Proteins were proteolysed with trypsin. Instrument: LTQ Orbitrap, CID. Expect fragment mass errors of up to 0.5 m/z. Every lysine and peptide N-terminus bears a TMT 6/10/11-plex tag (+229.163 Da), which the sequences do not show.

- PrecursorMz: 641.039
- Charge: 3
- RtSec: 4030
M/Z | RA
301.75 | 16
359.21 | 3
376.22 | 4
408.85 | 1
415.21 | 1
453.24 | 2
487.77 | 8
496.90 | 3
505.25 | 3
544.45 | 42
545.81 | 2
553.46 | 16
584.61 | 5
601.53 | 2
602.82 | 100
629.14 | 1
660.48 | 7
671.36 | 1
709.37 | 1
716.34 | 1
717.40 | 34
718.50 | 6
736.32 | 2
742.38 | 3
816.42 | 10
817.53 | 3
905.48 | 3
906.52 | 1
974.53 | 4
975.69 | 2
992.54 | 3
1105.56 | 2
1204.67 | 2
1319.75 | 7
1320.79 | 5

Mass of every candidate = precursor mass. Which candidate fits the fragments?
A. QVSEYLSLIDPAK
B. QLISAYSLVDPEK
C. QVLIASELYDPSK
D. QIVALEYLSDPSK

Candidate B.

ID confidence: very strong, 99%
Peak identities:
| m/z | ion |
|---|---|
| 301.75 | y3(2+) |
| 376.22 | y1 |
| 487.77 | b7-H2O(2+) |
| 496.90 | b7(2+) |
| 505.25 | y2 |
| 544.45 | b8-H2O(2+) |
| 553.46 | b8(2+) |
| 602.82 | b9(2+) |
| 671.36 | b4 |
| 717.40 | y4 |
| 718.50 | y4 13C |
| 742.38 | b5 |
| 816.42 | y5 |
| 817.53 | y5 13C |
| 905.48 | b6 |
| 906.52 | b6 13C |
| 974.53 | b7-H2O |
| 975.69 | b7-H2O 13C |
| 992.54 | b7 |
| 1105.56 | b8 |
| 1204.67 | b9 |
| 1319.75 | b10 |
| 1320.79 | b10 13C |